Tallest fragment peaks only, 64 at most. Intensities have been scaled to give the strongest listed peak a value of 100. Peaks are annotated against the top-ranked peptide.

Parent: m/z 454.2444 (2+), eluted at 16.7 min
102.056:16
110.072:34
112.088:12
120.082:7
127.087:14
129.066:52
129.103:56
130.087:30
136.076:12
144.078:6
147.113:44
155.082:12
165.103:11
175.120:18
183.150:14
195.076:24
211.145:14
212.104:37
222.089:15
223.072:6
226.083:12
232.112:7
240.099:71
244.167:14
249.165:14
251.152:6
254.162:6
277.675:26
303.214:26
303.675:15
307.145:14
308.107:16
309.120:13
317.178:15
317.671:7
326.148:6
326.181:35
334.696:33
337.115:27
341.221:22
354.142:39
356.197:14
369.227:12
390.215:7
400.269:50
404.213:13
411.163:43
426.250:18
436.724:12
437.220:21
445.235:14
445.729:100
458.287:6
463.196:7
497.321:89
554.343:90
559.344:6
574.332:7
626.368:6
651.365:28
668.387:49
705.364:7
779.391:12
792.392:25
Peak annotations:
112.088 → R-NH3 immonium
127.087 → int(GP-CO)
129.103 → y1-H2O
130.087 → y1-NH3
147.113 → y1
155.082 → int(GP)
212.104 → a2
222.089 → b2-H2O
223.072 → b2-NH3
240.099 → b2
249.165 → y4++
254.162 → int(PR)
277.675 → y5++
303.214 → y2
326.148 → a3
326.181 → y6-NH3++
334.696 → y6++
337.115 → b3-NH3
354.142 → b3
390.215 → y7-NH3++
400.269 → y3
411.163 → b4
445.235 → p-H2O++
445.729 → p-NH3++
497.321 → y4
554.343 → y5
651.365 → y6-NH3
668.387 → y6
Candidate: (pyro)-QQNGPPRK (prob. 0.99)
Error: +7.8 ppm | Intensity explained: 65% | Protein: PDZ and LIM domain protein 5 (PDLIM5, Q96HC4) | Protein positions: 234-241 | Species: Homo sapiens | Neutral mass: 906.474 Da

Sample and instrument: The sample originates from Homo sapiens. Recorded for this sample: material: cell line; strain: IGROV1. Cleavage enzyme: trypsin. Precursors were fragmented using HCD.